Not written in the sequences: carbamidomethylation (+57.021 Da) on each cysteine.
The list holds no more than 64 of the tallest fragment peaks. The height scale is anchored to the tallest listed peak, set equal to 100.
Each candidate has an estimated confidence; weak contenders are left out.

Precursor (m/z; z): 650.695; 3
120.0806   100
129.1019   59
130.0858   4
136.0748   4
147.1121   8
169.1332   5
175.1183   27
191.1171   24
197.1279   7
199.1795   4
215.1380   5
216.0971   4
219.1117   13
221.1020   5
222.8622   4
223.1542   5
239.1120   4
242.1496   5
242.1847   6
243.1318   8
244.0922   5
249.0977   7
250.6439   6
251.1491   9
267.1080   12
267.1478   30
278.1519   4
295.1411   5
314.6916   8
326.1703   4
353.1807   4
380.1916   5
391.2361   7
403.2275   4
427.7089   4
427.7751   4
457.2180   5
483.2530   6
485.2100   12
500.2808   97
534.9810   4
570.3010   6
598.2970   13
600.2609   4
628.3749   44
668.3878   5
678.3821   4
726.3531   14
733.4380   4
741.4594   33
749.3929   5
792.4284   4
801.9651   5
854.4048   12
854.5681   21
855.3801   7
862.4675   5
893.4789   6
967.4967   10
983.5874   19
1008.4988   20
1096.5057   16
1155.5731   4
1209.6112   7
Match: AFEHLQQLELIKPVER 99%
PTMs: none
Bonds covered: 13 of 15
Protein: Origin recognition complex subunit 4 (Orc4, O88708)
Order not shown by the fragments: A1-F2, V14-E15
Fragment annotation: 120.0806 = Imm-F | 169.1332 = int. PV-CO | 175.1183 = y1 | 191.1171 = a2 | 197.1279 = int. PV | 215.1380 = int. LE-CO | 219.1117 = b2 | 223.1542 = int. HL-CO | 239.1120 = int. EH-CO | 242.1496 = int. LQ | 242.1847 = int. IK | 243.1318 = int. LE | 249.0977 = int. EH-H2O | 250.6439 = y4++ | 251.1491 = int. HL | 267.1080 = int. EH | 314.6916 = y5++ | 326.1703 = int. PVE | 380.1916 = int. EHL | 403.2275 = y3 | 427.7089 = b7++ | 427.7751 = y7++ | 457.2180 = a4 | 483.2530 = y4-NH3 | 485.2100 = b4 | 500.2808 = y4 | 534.9810 = y13+++ | 570.3010 = a5 | 598.2970 = b5 | 628.3749 = y5 | 668.3878 = y11-NH3++ | 726.3531 = b6 | 733.4380 = y12++ | 741.4594 = y6 | 801.9651 = y13++ | 854.4048 = b7 | 967.4967 = b8 | 983.5874 = y8 | 1209.6112 = b10

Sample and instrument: The sample originates from Mus musculus. Conditions of this sample: material: male germ cells; fraction: fraction 4. The proteins were cleaved with trypsin. The spectra come from Q Exactive HF, and fragmentation was by HCD.